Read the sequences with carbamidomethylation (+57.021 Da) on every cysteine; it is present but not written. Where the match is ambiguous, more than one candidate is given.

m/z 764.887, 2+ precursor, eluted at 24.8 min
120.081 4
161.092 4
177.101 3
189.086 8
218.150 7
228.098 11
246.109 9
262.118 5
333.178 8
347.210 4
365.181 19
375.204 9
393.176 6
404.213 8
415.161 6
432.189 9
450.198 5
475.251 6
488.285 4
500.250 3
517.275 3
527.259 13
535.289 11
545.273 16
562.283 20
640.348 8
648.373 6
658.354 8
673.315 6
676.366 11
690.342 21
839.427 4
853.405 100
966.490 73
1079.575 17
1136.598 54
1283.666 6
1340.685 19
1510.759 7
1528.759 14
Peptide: STGFGLVYNSVADAK
Estimated probability: 99%
Elemental formula: C68H105N17O23 | Matched intensity: 55% | Measured neutral mass: 1527.759 Da | Order not shown by the fragments: S1-T2, V7-V11, A14-K15
Assignments:
| m/z | ion |
|---|---|
| 120.08 | immonium F |
| 161.09 | a2 |
| 189.09 | b2 |
| 218.15 | y2 |
| 228.10 | b3-18 |
| 246.11 | b3 |
| 262.12 | internal GFG |
| 333.18 | y3 |
| 365.18 | a4 |
| 375.20 | internal GFGL |
| 393.18 | b4 |
| 404.21 | y4 |
| 432.19 | b5-18 |
| 450.20 | b5 |
| 545.27 | b6-18 |
| 966.49 | y9 |
| 1079.58 | y10 |
| 1136.60 | y11 |
| 1283.67 | y12 |
| 1340.69 | y13 |
| 1528.76 | prec |

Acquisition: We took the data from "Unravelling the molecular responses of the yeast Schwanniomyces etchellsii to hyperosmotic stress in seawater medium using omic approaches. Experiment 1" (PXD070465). Sample conditions: organism: Schwanniomyces etchellsii; strain: CECT 11406; material: yeast cells. The digesting enzyme was trypsin. Instrument | TripleTOF 6600+.